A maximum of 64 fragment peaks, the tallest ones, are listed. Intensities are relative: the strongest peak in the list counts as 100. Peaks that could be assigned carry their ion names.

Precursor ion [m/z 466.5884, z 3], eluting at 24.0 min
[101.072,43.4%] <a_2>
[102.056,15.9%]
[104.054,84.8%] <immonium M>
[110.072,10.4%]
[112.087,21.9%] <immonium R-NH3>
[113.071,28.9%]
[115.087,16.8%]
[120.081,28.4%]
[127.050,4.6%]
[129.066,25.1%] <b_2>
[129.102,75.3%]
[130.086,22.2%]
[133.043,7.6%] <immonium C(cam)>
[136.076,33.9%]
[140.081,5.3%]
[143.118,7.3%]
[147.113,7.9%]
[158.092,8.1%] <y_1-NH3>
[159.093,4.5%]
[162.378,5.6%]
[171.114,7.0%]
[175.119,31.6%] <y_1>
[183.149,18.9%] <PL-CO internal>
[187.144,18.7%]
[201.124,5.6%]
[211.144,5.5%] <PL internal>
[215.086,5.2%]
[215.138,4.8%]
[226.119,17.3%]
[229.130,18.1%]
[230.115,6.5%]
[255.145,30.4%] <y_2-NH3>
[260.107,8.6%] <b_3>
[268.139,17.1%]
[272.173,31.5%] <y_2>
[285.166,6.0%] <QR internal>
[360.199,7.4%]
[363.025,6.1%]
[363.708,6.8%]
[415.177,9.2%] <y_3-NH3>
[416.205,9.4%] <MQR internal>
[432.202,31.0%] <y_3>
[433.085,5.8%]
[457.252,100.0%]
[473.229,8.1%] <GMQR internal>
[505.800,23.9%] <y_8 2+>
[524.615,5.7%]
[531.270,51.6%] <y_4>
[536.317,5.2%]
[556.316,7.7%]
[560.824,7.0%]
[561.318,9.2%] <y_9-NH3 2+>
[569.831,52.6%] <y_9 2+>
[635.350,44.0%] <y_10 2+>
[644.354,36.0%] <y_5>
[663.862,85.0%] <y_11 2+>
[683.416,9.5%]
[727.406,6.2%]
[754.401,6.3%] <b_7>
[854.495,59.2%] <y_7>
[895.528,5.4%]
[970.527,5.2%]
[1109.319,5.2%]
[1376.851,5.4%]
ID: AGMQRPLLVC[+57.0215]PR
How sure: 99%
Modified residues: carbamidomethylation on C10; Chemical formula: C59H104N20O15S2; Theoretical neutral mass: 1396.7431 Da; Cleavages seen: 10 of 11; Measured neutral mass: 1396.743 Da; Order not fixed by the main ion series: P6-L7

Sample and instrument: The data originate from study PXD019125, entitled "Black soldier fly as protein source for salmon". Sample source (organism): Salmo salar. Conditions of this sample: material: skin mucus; time: 7 weeks of feeding. Digestion was done with trypsin. Acquired on Q Exactive with HCD.